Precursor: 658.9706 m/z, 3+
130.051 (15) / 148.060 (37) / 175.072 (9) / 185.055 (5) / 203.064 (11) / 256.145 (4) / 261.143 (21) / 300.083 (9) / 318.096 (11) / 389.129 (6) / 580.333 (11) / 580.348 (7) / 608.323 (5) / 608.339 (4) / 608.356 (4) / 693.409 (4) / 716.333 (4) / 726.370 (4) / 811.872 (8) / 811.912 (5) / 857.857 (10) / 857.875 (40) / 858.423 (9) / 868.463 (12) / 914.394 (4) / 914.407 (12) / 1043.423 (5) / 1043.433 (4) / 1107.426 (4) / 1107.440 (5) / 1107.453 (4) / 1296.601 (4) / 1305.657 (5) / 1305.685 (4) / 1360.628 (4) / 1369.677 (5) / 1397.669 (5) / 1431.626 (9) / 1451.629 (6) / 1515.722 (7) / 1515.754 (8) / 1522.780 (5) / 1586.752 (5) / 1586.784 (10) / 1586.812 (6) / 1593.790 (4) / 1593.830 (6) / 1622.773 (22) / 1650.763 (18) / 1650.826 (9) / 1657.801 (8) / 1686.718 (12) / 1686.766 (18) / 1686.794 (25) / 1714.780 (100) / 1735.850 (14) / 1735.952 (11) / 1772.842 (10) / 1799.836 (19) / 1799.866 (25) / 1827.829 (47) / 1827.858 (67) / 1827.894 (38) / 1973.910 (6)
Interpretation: DSDAASQRM[+15.9949]EPRAPWIE [0.99]
Mods: oxidation on M9; Formula: C82H127N25O30S; Monoisotopic mass: 1973.8901 Da; Error: -0.1 ppm; Bond coverage: 8 of 16; Measured neutral mass: 1973.890 Da; Order not shown by the fragments: D1-S2, S6-E10, P11-A13, P14-W15
Assignments: b15 1714.780 | b16 1827.858 | b15^2+ 857.875 | y1 148.060 | y2 261.143 | a16 1799.836 | b15-CH4SO 1650.763 | a15 1686.766 | y1-H2O 130.051 | y7 868.463 | b3 318.096 | b2 203.064 | y13 1586.784 | y15 1772.842 | a2 175.072 | b3-H2O 300.083 | b13 1431.626 | y14 1657.801 | y12 1515.722 | b4 389.129 | y13-CH4SO 1522.780 | b2-H2O 185.055 | b10 1107.440 | b9-CH4SO 914.394 | b10-CH4SO 1043.433

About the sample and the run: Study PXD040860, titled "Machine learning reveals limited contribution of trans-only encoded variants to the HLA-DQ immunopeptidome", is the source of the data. Sample species: Homo sapiens. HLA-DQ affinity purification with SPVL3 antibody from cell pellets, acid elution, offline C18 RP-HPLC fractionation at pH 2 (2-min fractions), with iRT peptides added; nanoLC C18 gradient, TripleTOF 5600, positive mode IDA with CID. The sample: run type: fraction series; strain: IHW09072; material: HLA-homozygous B lymphoblastoid cells; medium: RPMI with 15% fetal bovine serum and sodium pyruvate; extract: HLA-DQ-bound peptides (SPVL3 antibody affinity eluate); fraction: RP-HPLC fraction 21. These peptides were analyzed without prior protease digestion. Instrument | TripleTOF 5600.